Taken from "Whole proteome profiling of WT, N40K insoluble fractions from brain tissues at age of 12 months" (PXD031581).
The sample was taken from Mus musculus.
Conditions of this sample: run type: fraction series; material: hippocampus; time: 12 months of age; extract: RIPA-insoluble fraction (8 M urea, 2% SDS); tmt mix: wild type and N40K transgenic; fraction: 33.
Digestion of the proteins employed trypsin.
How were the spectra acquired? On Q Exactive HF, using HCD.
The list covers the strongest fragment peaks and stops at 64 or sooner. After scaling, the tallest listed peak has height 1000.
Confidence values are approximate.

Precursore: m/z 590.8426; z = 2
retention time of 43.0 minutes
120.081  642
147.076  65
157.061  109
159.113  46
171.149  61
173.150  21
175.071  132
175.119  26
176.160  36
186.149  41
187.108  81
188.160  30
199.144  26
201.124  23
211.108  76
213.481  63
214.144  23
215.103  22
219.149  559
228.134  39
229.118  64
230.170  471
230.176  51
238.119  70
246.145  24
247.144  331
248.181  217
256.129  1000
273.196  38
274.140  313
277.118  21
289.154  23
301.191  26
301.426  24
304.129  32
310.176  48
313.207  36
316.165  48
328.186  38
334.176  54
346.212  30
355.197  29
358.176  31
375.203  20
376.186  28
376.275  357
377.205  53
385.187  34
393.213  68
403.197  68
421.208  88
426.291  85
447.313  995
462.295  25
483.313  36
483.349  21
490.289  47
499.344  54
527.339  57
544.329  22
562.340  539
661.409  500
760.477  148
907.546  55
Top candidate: SSVFVVDAK(tmt)
Assignment confidence: 99%
Mods: a TMT 6/10/11-plex tag on K9
Elemental formula: C51[13C]4H90N11[15N]O16
Monoisotopic mass: 1179.6702 Da
Precursor mass error: +0.4 ppm
Explained intensity: 81%
Measured neutral mass: 1179.671 Da
Residues whose order the peaks leave open: none
Fragment matches: y1 at 376.275 | y2 at 447.313 | y3 at 562.340 | y4 at 661.409 | y5 at 760.477 | y6 at 907.546 | b2 at 175.071 | b3 at 274.140 | b4 at 421.208 | y3-H2O at 544.329 | b2-H2O at 157.061 | b3-H2O at 256.129 | b4-H2O at 403.197 | a2 at 147.076 | a3 at 246.145 | a4 at 393.213 | int SV-CO at 159.113 | int VV-CO at 171.149 | int SV at 187.108 | int VV at 199.144 | int VD at 215.103 | int VF-CO at 219.149 | int VF at 247.144 | int SVF-H2O at 316.165 | int SVF at 334.176 | int VFV at 346.212 | imm. F at 120.081 | cleaved tag at 230.170